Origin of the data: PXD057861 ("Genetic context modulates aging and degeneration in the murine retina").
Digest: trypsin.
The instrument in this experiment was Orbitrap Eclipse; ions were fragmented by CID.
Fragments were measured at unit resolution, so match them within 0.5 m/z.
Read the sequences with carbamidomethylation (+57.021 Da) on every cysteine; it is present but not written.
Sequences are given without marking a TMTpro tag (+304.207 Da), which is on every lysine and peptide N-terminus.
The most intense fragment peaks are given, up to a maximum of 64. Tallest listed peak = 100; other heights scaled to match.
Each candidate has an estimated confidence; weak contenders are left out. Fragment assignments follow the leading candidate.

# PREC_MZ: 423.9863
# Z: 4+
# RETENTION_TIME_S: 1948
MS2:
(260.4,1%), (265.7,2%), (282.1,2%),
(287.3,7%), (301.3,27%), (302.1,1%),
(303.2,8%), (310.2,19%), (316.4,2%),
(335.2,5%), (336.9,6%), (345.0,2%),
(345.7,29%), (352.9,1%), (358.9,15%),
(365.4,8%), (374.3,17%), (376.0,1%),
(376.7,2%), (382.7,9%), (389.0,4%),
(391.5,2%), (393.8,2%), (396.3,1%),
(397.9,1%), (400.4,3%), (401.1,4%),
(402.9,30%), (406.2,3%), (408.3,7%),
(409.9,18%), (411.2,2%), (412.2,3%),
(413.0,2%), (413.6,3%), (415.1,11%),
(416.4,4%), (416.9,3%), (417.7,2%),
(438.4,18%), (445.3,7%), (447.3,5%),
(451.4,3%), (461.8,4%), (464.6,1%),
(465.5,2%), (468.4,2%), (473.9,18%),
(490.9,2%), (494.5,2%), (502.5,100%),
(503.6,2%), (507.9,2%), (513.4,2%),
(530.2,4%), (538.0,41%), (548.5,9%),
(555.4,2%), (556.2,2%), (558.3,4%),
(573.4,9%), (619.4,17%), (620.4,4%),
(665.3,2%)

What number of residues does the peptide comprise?
It has 16 residues.

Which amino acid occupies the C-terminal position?
Arginine, symbol R.

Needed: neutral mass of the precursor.
1691.916 Da, which is the difference m/z − 1.00728 multiplied by 4.

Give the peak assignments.
402.9 is y8++ | 438.4 is y9++ +A | 502.5 is y11++ +GA | 538.0 is y12++ +A | 358.9 is y12+++ | 573.4 is y13++ +A | 382.7 is y13+++ | 447.3 is b2+ +AA | 548.5 is b3+ +T | 619.4 is b4+ +A | 374.3 is y7++ or b6++ | 473.9 is y10++ or b9++ | 620.4 is b4+ iso1

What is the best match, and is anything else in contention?
AATAAGAAGLAGGHHR
Posterior probability: 0.99